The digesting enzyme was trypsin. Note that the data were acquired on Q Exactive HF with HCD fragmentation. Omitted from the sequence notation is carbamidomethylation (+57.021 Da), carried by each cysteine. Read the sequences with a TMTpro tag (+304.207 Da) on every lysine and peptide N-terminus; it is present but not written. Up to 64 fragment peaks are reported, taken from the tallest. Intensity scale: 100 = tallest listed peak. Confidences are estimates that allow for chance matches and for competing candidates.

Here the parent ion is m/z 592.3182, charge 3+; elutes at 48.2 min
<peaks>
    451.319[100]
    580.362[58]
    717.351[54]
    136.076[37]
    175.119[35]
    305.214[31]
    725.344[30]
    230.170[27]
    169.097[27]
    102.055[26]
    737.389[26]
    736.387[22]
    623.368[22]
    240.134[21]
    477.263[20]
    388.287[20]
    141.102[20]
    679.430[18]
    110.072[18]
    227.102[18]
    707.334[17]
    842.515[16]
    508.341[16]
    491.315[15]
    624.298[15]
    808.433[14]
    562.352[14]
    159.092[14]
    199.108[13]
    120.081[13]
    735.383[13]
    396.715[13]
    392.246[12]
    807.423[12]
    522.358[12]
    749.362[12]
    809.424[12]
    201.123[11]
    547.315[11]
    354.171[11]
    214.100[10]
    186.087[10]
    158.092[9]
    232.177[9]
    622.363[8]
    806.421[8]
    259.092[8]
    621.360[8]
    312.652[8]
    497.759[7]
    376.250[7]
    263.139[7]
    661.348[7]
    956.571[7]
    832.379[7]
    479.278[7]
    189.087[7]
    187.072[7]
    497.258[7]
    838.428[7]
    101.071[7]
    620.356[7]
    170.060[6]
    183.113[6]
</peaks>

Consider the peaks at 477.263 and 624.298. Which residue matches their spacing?
The two peaks differ by 147.035; this matches methionine (M) with oxidation, residue mass 147.035.

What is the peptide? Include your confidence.
GDM[+15.9949]TIEEVEK (prob. 0.99)

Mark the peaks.
immonium E at 102.055, intact tag at 305.214, y1 at 451.319, b2 at 477.263, y2-H2O at 562.352, y2 at 580.362, b3 at 624.298, b4-CH4SO at 661.348, y3 at 679.430, b4-H2O at 707.334, b4 at 725.344, b5 at 838.428

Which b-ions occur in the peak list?
b2, b3, b4 and b5.

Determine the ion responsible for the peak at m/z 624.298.
The identity of the m/z 624.298 peak is b3: the first 3 residues (GDM), charge 1+.

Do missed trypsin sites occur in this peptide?
No, none.

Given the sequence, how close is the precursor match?
The m/z should be 592.3178 in theory, so the error is +0.7 ppm.